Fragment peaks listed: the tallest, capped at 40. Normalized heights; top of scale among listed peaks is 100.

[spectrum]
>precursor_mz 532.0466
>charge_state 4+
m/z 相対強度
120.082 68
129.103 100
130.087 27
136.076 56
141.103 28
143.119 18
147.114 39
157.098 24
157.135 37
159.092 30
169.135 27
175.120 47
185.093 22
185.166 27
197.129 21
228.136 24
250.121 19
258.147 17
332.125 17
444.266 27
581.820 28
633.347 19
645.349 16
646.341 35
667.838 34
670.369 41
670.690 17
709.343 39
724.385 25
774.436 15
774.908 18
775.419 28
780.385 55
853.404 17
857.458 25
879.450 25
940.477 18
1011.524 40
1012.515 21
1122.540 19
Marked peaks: 129.10 y1-H2O, 130.09 y1-NH3, 147.11 y1, 228.14 b2, 258.15 y2-NH3, 444.27 y7(2+), 633.35 y16(3+), 646.34 y5, 774.44 y6, 857.46 y14(2+)
ID: VQALSERLPEDIKEEIQK [0.90]
PTMs: none
Calculated monoisotopic mass: 2124.1426 Da
Precursor error: +6.9 ppm
Explained intensity: 27%

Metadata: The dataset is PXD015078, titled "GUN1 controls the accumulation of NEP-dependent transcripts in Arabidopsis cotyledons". Origin (species): Arabidopsis thaliana. Sample conditions: strain: Col-0; genotype: wild type; material: seedlings (cotyledons); treatment: lincomycin; time: 6 days after sowing; extract: soluble protein fraction. The sample was digested using trypsin. The measurements were made on Q Exactive.